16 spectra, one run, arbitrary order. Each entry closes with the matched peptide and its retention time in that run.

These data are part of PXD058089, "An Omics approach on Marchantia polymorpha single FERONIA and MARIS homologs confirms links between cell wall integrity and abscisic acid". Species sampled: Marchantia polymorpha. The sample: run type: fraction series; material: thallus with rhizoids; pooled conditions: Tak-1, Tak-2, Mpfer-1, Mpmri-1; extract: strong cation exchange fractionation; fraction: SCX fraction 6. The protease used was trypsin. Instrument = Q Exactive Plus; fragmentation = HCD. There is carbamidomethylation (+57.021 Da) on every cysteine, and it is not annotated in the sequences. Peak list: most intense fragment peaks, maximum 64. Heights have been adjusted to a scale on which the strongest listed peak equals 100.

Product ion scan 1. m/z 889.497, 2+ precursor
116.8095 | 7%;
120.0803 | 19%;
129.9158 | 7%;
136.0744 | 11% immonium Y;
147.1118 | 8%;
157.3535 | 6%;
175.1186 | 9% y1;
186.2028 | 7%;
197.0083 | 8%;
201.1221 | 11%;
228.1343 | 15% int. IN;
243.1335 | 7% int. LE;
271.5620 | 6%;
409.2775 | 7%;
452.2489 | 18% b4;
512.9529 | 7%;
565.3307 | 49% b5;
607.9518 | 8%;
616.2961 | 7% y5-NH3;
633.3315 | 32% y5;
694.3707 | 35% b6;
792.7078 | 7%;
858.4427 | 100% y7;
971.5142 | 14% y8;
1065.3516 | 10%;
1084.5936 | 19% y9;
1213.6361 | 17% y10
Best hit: [-17.0265]-QLINLELLPQPPYTR
Chance of being right: 0.99
Retention time: 98.8 min

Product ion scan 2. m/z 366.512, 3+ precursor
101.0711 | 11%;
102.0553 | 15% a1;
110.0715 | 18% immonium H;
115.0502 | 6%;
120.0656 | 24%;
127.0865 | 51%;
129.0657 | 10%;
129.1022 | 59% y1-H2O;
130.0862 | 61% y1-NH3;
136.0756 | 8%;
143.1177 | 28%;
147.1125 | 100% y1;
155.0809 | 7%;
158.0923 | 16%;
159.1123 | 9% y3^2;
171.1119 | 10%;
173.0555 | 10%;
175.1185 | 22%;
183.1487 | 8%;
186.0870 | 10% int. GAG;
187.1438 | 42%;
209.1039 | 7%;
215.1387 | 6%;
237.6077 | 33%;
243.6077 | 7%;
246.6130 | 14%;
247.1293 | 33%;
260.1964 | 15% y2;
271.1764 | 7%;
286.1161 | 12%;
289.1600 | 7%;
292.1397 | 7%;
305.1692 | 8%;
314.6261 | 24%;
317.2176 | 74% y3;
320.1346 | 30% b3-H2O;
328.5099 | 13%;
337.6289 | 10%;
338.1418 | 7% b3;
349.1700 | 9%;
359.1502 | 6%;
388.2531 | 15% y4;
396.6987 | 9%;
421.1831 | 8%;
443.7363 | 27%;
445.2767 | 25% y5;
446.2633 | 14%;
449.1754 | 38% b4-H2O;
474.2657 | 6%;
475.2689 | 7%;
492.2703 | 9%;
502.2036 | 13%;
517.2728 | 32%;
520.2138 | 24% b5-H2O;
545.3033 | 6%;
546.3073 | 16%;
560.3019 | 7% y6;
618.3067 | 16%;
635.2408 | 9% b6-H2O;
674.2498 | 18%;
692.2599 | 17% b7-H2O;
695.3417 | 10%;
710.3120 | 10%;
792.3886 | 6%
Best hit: EAHEADGAGLK
Chance of being right: 0.99
Retention time: 10.6 min

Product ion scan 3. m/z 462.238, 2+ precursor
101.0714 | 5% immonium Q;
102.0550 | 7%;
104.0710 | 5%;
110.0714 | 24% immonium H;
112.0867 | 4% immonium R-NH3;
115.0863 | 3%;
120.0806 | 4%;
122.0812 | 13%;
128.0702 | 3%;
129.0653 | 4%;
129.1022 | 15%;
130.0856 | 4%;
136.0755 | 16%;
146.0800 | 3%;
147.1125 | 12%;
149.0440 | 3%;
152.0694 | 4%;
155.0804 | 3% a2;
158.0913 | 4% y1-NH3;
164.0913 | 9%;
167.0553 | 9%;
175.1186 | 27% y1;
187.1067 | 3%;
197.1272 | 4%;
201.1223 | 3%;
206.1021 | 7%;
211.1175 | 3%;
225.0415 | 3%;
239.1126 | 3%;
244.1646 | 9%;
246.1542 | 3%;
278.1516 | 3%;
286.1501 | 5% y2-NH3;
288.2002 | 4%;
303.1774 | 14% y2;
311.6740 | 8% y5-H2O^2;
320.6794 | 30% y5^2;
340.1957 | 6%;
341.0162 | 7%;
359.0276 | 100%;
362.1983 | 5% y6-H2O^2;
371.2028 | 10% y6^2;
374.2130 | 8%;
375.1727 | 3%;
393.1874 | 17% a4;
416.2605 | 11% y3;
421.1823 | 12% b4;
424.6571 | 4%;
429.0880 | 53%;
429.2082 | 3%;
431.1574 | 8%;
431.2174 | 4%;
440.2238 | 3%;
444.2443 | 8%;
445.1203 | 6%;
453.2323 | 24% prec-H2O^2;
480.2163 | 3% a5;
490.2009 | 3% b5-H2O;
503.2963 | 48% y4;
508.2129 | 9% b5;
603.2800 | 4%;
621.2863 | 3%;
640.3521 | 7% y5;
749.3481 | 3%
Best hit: [-17.0265]-QATHSIQR
Chance of being right: 0.99
Retention time: 15.5 min

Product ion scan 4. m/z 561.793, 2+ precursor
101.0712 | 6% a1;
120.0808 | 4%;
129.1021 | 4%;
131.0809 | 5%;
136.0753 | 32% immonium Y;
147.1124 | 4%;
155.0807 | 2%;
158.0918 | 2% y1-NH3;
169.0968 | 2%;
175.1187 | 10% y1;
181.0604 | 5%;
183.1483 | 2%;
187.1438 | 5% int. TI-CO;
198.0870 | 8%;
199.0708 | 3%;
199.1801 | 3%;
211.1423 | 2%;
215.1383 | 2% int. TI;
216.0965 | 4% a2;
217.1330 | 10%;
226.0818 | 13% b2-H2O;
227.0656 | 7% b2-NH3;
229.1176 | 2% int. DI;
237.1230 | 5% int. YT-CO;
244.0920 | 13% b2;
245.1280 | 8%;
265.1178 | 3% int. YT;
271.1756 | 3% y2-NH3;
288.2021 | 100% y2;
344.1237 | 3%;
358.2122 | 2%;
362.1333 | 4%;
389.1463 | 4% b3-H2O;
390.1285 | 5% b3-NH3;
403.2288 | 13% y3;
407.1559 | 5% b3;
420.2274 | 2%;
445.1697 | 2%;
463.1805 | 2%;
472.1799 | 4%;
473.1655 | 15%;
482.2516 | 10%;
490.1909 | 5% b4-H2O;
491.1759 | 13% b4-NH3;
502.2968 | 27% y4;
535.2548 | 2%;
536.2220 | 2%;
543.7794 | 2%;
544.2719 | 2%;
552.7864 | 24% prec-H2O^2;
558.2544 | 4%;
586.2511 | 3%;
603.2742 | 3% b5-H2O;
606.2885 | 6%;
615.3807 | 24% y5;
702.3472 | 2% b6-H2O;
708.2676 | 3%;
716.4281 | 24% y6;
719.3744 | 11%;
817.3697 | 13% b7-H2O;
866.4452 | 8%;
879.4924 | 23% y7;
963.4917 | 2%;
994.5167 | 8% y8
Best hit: QDYTIVDIR
Chance of being right: 0.99
Retention time: 68.6 min

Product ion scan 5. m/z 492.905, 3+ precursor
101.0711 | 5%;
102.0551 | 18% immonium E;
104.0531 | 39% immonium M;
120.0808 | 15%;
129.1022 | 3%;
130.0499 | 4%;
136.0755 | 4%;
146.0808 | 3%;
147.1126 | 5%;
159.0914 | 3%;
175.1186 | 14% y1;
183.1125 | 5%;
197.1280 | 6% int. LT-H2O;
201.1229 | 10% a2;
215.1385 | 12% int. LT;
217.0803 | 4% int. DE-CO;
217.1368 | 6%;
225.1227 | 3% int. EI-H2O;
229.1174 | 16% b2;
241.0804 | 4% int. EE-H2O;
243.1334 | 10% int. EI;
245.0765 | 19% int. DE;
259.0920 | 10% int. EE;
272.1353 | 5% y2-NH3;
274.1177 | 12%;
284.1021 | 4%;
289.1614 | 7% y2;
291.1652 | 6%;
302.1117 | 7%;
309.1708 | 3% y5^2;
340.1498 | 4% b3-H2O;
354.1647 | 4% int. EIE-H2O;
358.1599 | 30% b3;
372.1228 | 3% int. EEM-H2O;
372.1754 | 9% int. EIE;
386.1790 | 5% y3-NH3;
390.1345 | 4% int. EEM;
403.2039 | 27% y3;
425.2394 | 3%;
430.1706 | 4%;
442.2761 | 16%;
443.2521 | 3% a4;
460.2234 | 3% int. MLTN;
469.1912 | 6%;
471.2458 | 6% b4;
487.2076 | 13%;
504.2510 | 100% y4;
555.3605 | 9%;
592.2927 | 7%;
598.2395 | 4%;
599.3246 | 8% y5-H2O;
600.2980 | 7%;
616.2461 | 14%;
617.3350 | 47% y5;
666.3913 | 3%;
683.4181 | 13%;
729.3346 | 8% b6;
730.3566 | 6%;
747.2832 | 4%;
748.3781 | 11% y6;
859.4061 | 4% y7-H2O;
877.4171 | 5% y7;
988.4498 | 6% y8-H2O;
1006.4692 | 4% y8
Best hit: IDEIEEMLTNNR
Chance of being right: 0.99
Retention time: 80.3 min

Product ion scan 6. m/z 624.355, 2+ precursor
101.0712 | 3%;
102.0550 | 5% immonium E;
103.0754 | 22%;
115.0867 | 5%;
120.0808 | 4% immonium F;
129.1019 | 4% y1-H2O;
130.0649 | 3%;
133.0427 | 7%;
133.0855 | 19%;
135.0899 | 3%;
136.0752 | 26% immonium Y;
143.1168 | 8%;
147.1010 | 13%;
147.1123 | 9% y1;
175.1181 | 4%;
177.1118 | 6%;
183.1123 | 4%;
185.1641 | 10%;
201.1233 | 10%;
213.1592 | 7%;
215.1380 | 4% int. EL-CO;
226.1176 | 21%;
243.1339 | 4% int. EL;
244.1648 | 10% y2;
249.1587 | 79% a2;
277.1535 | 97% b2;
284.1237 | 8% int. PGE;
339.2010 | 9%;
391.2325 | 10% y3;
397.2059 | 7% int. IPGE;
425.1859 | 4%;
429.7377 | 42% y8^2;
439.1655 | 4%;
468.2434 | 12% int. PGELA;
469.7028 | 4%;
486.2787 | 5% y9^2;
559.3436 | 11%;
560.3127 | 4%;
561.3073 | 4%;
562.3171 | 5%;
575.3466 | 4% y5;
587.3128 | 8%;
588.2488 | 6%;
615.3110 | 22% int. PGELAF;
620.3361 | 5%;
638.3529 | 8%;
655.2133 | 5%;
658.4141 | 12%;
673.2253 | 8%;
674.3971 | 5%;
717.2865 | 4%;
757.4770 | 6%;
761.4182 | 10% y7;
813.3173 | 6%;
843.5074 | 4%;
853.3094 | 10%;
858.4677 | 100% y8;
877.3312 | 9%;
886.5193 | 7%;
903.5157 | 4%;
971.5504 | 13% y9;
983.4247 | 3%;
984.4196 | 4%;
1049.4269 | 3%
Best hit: LYIPGELAFPK
Chance of being right: 0.99
Retention time: 85.3 min

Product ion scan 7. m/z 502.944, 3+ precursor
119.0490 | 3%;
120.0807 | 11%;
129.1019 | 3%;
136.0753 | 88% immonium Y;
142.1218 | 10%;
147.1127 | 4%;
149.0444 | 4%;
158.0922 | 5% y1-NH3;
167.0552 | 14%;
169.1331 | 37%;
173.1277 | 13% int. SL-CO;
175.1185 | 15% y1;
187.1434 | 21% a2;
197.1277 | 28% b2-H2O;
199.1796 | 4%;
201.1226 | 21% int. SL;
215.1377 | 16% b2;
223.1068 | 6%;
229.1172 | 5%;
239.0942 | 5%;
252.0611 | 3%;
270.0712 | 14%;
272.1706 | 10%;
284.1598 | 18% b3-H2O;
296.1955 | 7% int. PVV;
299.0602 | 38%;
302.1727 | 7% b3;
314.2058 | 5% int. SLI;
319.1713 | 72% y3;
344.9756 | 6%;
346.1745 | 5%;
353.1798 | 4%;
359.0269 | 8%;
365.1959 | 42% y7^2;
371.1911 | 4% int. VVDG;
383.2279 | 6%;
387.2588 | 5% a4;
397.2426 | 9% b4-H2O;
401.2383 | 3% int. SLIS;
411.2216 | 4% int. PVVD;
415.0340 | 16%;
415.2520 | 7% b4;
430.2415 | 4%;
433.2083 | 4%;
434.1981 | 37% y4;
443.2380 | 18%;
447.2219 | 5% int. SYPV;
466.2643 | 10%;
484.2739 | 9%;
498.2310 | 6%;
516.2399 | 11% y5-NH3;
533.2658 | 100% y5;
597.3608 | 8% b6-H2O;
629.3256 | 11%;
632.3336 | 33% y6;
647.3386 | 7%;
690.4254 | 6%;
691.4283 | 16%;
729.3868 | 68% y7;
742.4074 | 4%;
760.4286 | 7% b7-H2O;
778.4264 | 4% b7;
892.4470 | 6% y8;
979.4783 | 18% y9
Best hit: LTSLISYPVVDGSR
Chance of being right: 0.99
Retention time: 80.2 min

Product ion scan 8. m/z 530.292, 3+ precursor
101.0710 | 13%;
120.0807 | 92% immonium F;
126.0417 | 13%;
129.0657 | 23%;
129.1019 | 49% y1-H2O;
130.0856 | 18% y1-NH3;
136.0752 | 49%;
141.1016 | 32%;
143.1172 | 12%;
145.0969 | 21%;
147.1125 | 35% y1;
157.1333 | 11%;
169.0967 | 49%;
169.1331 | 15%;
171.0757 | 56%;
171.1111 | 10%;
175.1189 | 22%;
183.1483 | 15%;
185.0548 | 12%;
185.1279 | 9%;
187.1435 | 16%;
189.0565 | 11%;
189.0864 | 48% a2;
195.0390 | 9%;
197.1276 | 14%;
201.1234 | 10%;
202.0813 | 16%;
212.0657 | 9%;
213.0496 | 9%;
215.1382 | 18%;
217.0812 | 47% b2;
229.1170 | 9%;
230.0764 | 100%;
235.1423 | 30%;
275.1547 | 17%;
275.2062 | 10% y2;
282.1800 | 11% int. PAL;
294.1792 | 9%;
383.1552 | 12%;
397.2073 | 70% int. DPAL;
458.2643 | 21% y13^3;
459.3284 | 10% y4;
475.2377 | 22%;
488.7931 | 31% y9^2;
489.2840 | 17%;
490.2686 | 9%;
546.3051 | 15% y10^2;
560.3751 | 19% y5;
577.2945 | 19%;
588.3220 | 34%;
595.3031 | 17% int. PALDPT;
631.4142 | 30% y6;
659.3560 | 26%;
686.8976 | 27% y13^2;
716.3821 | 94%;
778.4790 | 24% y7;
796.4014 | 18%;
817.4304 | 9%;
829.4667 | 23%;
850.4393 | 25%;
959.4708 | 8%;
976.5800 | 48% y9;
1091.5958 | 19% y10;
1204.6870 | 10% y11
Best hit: TDPALDPTFATALKK
Chance of being right: 0.99
Retention time: 72.6 min

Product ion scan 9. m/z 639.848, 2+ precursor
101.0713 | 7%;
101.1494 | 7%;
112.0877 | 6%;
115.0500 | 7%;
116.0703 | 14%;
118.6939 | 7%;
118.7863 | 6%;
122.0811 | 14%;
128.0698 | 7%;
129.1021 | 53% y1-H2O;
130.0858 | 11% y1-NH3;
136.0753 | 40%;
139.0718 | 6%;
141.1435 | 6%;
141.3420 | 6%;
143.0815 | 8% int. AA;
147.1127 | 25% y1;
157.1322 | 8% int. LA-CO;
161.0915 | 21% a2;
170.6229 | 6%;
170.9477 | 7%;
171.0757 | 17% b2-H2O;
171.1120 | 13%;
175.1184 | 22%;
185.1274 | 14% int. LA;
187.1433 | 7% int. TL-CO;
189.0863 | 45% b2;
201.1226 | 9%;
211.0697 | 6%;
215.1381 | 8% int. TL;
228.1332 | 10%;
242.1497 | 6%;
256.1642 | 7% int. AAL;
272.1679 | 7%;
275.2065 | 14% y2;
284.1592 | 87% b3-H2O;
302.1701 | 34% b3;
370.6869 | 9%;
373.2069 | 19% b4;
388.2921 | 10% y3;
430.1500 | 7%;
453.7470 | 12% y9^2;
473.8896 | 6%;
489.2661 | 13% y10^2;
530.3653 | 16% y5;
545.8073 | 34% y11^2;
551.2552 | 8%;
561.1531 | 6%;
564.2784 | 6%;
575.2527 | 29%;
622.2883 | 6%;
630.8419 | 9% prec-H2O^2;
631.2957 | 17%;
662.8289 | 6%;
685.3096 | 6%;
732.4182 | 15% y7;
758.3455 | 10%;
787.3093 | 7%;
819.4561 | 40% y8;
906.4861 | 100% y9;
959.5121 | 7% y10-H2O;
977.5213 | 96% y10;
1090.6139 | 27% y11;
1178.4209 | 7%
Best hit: STLASSSDAALKK
Chance of being right: 0.99
Retention time: 26.6 min

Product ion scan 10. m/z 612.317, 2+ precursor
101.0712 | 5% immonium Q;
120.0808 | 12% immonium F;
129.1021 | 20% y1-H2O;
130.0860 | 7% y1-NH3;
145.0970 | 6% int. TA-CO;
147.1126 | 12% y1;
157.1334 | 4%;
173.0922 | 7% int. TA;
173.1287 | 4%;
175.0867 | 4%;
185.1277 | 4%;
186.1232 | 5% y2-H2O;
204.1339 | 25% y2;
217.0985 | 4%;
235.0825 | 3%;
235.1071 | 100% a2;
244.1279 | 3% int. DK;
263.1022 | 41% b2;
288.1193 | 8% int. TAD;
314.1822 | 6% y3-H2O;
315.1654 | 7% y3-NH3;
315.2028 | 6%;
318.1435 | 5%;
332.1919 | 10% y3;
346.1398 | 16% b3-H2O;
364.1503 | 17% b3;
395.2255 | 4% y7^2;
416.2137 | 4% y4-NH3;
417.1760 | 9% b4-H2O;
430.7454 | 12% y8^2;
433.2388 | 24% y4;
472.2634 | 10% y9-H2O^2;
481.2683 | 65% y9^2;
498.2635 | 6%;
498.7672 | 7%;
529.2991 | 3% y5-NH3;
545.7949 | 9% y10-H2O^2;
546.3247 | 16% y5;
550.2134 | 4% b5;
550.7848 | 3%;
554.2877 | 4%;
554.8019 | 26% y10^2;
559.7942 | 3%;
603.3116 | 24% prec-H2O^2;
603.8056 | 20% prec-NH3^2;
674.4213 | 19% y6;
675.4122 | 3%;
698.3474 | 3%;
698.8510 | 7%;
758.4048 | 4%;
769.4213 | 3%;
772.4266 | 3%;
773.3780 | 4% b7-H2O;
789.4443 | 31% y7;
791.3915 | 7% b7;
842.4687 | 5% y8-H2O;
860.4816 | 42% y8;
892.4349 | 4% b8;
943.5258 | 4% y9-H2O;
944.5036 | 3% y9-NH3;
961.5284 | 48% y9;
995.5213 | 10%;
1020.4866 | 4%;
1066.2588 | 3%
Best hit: DFTADKLTQGK
Chance of being right: 0.99
Retention time: 42.1 min

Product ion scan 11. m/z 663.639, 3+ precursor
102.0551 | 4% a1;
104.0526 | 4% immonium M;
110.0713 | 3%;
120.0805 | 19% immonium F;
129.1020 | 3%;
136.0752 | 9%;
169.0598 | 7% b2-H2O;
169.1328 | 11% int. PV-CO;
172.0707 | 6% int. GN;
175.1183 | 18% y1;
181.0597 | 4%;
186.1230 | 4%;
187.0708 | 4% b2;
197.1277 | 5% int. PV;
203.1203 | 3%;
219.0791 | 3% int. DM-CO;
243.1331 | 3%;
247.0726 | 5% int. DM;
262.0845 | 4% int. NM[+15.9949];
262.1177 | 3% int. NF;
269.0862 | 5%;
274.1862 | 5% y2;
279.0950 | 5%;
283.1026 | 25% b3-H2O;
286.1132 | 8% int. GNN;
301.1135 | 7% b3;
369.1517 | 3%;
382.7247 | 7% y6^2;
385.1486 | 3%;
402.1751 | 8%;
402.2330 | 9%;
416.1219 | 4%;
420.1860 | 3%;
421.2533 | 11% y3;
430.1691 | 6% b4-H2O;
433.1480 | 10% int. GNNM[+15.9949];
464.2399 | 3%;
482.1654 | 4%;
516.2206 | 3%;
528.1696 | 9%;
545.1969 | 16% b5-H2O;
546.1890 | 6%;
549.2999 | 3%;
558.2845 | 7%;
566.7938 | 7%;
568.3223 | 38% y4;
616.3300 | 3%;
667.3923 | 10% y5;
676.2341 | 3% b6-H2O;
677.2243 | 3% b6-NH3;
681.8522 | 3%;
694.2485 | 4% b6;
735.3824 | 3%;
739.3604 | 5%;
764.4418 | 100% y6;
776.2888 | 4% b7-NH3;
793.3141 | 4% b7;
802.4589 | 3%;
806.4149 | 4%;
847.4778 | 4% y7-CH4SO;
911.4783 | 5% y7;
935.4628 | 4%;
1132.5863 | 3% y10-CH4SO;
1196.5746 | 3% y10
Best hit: EGNFDMVGNNM[+15.9949]PVFFVR
Chance of being right: 0.99
Retention time: 86.4 min

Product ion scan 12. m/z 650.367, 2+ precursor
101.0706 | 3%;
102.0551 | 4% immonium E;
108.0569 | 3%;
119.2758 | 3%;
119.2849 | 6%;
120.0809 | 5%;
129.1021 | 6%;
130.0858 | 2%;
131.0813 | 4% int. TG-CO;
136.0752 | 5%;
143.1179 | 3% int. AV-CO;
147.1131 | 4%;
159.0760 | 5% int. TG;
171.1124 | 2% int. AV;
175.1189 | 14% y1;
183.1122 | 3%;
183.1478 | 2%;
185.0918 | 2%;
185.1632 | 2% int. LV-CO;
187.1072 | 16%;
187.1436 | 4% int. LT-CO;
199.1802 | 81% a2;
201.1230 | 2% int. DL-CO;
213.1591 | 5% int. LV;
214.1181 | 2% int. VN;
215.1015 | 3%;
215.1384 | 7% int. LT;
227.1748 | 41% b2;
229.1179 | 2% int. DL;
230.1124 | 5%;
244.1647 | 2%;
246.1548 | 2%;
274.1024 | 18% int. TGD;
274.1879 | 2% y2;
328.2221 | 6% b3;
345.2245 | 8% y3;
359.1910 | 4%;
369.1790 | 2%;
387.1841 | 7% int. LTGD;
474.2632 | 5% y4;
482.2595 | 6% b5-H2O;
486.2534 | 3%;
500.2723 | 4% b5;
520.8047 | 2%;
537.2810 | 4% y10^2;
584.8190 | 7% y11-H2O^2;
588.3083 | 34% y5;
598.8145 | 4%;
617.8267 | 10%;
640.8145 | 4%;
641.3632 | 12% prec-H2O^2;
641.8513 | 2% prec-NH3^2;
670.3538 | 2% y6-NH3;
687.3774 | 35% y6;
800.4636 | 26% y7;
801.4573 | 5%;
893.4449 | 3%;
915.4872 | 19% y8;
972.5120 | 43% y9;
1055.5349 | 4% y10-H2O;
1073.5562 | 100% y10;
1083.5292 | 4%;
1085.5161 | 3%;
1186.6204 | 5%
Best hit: LLTGDLVNEAVR
Chance of being right: 0.99
Retention time: 75.9 min

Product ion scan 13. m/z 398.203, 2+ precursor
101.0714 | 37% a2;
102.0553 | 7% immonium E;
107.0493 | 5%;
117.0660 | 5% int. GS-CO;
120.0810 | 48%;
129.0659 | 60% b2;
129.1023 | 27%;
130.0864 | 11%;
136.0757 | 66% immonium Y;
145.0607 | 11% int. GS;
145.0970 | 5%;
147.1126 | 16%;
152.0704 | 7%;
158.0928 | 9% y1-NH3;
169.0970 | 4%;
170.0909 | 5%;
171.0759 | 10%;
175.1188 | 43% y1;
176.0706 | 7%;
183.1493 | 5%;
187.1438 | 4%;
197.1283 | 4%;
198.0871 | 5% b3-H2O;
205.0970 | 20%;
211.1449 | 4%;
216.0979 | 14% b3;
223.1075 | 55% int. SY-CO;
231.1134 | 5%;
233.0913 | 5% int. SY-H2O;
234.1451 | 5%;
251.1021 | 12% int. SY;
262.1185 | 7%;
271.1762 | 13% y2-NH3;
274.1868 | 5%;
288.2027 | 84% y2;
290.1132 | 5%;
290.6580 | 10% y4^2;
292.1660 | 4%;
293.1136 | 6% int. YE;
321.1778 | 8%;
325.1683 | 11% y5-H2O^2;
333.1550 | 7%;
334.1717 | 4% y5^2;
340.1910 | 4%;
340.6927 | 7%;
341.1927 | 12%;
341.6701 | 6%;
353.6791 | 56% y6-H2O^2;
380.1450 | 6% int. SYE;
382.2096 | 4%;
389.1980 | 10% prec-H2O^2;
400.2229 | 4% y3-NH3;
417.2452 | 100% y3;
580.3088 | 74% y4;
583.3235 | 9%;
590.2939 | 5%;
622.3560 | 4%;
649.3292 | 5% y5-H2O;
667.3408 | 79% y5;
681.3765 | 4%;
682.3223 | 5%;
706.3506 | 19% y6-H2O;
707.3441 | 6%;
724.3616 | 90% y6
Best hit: AGSYEIR
Chance of being right: 0.99
Retention time: 22.5 min

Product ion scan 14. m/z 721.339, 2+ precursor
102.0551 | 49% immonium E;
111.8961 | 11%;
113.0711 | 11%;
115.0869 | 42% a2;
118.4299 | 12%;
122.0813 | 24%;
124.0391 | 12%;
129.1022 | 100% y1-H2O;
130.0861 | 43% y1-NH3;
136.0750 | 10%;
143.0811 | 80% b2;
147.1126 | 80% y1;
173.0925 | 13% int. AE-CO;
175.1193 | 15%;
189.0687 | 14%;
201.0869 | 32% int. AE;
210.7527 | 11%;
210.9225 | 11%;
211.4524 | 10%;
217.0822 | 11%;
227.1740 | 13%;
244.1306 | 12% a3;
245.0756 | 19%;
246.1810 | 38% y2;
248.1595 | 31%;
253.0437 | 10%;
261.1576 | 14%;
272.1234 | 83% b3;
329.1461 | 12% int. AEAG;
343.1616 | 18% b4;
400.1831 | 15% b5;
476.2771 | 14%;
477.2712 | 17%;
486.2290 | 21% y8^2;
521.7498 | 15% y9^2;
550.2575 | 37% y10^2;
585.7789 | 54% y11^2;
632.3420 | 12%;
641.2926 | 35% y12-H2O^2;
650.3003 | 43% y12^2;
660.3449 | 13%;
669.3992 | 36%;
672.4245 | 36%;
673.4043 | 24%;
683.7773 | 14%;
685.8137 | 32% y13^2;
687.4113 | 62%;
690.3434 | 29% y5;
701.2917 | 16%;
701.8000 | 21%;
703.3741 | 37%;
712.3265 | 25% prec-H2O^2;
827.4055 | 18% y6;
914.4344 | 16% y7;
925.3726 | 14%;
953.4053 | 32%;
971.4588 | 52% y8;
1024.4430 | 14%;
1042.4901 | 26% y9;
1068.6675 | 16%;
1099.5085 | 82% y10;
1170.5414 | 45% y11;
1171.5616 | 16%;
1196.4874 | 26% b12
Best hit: AAEAGAGSHWEEVK
Chance of being right: 0.99
Retention time: 33.1 min

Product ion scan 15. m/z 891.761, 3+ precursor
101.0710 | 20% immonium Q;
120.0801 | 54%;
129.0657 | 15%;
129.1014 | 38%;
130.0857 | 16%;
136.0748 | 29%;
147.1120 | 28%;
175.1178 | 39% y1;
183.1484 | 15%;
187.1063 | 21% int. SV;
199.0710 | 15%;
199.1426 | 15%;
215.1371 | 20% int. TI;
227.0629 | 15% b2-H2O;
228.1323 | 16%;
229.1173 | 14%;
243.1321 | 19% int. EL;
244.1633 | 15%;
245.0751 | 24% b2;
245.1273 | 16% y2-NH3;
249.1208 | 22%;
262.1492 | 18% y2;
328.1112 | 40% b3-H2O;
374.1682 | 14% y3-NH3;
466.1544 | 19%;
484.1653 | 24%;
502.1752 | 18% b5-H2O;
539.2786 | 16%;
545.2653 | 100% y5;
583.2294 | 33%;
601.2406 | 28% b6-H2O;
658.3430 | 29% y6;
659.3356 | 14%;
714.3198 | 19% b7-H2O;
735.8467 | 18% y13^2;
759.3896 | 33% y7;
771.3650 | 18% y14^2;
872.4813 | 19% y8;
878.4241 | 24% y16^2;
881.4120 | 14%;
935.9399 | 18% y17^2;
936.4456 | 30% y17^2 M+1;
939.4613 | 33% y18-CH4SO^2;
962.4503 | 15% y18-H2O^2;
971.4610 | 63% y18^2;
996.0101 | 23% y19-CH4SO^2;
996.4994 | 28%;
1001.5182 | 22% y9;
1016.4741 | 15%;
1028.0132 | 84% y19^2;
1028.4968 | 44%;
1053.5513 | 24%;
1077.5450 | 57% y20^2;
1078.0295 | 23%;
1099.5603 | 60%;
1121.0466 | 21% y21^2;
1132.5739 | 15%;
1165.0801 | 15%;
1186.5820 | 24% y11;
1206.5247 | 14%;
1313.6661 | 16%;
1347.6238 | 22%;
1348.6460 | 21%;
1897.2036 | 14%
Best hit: EDTSSVLADTIAHM[+15.9949]GQELTLPGESR
Chance of being right: 0.99
Retention time: 85.7 min

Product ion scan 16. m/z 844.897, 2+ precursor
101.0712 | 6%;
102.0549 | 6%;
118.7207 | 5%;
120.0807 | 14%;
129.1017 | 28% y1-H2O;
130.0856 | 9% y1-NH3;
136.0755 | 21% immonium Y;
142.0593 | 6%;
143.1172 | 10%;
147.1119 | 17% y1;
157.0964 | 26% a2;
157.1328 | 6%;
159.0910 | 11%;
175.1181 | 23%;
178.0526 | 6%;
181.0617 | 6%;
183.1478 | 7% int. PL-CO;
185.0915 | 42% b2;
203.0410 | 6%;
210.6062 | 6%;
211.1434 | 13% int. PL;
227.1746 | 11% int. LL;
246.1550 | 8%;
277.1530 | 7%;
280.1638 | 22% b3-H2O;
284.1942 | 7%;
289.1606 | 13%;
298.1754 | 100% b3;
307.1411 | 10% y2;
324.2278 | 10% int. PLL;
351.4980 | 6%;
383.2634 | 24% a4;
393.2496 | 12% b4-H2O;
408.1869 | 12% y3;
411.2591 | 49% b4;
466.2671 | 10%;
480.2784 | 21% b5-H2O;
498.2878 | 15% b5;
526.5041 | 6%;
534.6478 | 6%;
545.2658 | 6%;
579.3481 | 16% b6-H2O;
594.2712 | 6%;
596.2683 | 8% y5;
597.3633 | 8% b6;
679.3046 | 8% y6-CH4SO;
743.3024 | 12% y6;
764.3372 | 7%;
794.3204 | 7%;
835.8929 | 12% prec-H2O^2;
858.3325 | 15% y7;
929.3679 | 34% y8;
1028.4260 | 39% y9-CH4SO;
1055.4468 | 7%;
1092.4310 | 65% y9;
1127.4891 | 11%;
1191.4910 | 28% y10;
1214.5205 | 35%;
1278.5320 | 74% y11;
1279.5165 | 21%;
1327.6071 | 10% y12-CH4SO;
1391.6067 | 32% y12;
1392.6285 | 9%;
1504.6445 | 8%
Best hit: SPLLSVYADM[+15.9949]STTCK
Chance of being right: 0.99
Retention time: 69.6 min